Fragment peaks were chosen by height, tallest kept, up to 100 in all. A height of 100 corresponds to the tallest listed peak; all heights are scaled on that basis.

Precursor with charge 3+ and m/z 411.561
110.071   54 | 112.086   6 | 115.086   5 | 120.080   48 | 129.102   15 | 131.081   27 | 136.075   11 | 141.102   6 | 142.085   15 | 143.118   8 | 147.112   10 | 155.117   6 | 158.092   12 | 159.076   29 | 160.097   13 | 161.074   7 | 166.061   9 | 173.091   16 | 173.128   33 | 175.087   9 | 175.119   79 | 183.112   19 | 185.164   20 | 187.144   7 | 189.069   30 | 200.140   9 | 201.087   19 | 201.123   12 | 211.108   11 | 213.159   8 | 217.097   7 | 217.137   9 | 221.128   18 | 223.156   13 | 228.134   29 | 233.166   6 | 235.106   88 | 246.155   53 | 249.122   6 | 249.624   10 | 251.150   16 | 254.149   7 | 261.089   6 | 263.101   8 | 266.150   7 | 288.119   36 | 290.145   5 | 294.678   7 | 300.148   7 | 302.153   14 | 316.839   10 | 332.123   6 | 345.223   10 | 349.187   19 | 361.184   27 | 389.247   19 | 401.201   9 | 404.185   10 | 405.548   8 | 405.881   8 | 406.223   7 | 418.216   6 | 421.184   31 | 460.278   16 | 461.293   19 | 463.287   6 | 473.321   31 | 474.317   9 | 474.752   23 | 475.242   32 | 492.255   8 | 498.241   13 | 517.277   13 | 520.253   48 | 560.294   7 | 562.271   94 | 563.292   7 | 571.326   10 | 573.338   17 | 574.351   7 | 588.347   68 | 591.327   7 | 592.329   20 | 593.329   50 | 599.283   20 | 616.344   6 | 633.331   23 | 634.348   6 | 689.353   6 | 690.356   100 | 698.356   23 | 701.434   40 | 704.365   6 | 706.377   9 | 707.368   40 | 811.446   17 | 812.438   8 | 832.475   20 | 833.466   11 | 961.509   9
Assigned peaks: 588.347 y5, 701.434 y6, 173.128 a2, 473.321 y4, 832.475 y7, 183.112 b2-18, 129.102 y1-18, 201.123 b2, 147.112 y1, 571.326 y5-17, 961.509 y8, 401.201 b4, 200.140 y3-17^2, 405.881 p-17^3, 560.294 y10^2, 294.678 y5^2, 254.149 b3-18, 112.086 immonium R-17
Peptide: LSAEMLN(deam)GIRK
Est. probability: 99%
Theoretical neutral mass: 1231.6595 Da; Share of listed intensity explained: 17%; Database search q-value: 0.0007

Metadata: The protein sample was treated with trypsin for digestion. The mass spectrometer used was Orbitrap Exploris 480, with HCD as the fragmentation method.